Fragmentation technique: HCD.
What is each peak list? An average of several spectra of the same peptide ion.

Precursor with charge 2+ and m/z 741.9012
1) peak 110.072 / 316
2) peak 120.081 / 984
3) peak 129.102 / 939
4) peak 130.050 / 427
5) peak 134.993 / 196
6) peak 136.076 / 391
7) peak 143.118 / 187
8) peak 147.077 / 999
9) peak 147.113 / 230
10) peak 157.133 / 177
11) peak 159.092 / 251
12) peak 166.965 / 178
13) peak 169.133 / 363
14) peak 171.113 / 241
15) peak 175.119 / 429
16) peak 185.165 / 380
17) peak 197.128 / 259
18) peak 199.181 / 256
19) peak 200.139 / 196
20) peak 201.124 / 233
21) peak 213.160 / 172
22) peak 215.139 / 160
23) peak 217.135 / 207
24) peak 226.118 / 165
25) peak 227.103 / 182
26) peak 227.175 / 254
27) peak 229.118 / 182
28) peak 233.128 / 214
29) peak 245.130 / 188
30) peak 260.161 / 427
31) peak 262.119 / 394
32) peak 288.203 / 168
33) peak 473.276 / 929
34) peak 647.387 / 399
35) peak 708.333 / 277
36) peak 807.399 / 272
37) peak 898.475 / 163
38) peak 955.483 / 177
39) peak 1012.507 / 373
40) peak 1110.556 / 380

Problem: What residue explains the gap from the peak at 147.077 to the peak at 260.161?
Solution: For a gap of 113.084, the match is leucine or isoleucine (L/I), with residue mass 113.084.

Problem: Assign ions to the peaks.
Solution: y1+ at 147.077, y2+ at 260.161, b2+ at 213.160, b6+ at 708.333, b7+ at 807.399, b10+ at 1110.556, y1-NH3+ at 130.050, a2+ at 185.165, immonium H at 110.072, immonium F at 120.081

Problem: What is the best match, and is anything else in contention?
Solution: VLDHQDVFGVLLQ (99%)

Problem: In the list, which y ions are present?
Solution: y1 and y2.

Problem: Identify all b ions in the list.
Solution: b2, b6, b7 and b10.

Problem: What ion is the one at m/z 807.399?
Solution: m/z 807.399 = b7+; the first 7 residues (VLDHQDV), charge 1+.